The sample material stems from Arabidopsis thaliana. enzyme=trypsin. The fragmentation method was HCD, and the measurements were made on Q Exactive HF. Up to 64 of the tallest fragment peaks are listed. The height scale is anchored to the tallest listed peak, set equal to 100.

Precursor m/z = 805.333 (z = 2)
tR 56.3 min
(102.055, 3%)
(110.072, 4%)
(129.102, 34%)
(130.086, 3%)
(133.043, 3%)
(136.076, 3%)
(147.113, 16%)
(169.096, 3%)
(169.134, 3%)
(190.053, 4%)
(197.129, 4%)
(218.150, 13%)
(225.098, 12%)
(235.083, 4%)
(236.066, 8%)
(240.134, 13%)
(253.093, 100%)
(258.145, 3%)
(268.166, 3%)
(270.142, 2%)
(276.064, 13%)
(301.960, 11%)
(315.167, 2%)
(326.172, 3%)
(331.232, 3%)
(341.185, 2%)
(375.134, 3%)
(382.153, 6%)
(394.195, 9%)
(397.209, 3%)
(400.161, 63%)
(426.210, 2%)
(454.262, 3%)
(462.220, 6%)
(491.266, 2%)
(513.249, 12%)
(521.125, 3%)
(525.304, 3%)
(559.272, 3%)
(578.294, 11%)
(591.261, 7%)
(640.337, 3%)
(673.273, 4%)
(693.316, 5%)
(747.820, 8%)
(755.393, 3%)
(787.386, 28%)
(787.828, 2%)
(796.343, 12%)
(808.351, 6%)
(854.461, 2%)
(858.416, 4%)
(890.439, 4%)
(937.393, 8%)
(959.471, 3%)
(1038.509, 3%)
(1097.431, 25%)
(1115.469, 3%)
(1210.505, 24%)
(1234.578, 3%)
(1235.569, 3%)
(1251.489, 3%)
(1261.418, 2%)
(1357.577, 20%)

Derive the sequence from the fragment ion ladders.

Precursor m/z 805.333, charge 2+, neutral mass 1608.651 Da.

From the C-terminus, the y series, with water plus one proton (19.018) as its origin:
y1 147.113: +128.095 = K
y2 218.150: +71.037 = A
y3 331.232: +113.082 = L/I
y4 491.266: +160.034 = C(+57.02)
y5 578.294: +87.028 = S
y6 693.316: +115.022 = D
y7 808.351: +115.035 = D
y8 937.393: +129.042 = E
y9 1097.431: +160.038 = C(+57.02)
y10 1210.505: +113.074 = L/I
y11 1357.577: +147.072 = F
Subtract the last y ion from the whole peptide (MH+): 252.08 = a gap consistent with D + H

Take a proton (1.007) as the start and read the b series from the N-terminus:
b2 253.093: +252.086 = a gap consistent with D + H
b3 400.161: +147.068 = F
b4 513.249: +113.088 = L/I
b5 673.273: +160.024 = C(+57.02)

Partial sequence: [252.086]FLC(cam)EDDSC(cam)LAK. Leu and Ile weigh the same, so both are written L.

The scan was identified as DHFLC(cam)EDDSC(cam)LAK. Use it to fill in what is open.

The gap of 252.086 is DH, calculated 252.086.
The peptide's calculated mass is 1608.655 Da.

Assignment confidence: secure
Assignments: [(102.055, "imm E"), (110.072, "imm H"), (129.102, "y1-H2O"), (130.086, "y1-NH3"), (133.043, "imm C(cam)"), (147.113, "y1"), (218.150, "y2"), (225.098, "a2"), (235.083, "b2-H2O"), (253.093, "b2"), (331.232, "y3"), (382.153, "b3-H2O"), (400.161, "b3"), (491.266, "y4"), (513.249, "b4"), (578.294, "y5"), (673.273, "b5"), (693.316, "y6"), (747.820, "y12++"), (808.351, "y7"), (937.393, "y8"), (1097.431, "y9"), (1210.505, "y10"), (1261.418, "b10-H2O"), (1357.577, "y11")]